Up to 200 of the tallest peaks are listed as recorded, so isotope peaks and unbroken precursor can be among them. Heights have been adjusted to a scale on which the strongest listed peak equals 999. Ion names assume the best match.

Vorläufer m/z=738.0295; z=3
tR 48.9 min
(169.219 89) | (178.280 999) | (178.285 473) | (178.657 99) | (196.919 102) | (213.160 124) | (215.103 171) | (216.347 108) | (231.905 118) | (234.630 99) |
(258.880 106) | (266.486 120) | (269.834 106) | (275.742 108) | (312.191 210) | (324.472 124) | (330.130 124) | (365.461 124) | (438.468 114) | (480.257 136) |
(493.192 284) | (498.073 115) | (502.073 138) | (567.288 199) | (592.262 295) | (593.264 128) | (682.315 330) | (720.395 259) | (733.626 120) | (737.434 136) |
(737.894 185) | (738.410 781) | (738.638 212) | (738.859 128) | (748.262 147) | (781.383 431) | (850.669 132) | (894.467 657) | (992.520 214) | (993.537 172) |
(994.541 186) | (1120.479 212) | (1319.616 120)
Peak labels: b2 (215.103), b3 (330.130), y4 (480.257), b4 (493.192), y5 (567.288), b5 (592.262), b5 isotope (593.264), y6 (682.315), y7 (781.383), y8 (894.467), y9 (993.537), y9 isotope (994.541), b10 (1120.479)
Possible peptides: {"DVDYVVEDGQVVIVDSFTGR": 0.99}
Chemical formula: C97H150N24O35; Calculated monoisotopic mass: 2211.0695 Da; Mass error: -1.3 ppm; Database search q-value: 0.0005

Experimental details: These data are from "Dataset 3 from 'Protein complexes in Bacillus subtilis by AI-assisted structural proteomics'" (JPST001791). The biological source of the sample is Bacillus subtilis subsp. subtilis str. 168. Conditions of this sample: strain: 168; material: cells, soluble proteome; treatment: in-cell crosslinking with DSSO; extract: crosslinked peptides enriched by cation exchange and size exclusion chromatography. Protease for the digest: trypsin. Source instrument: Orbitrap Fusion Lumos.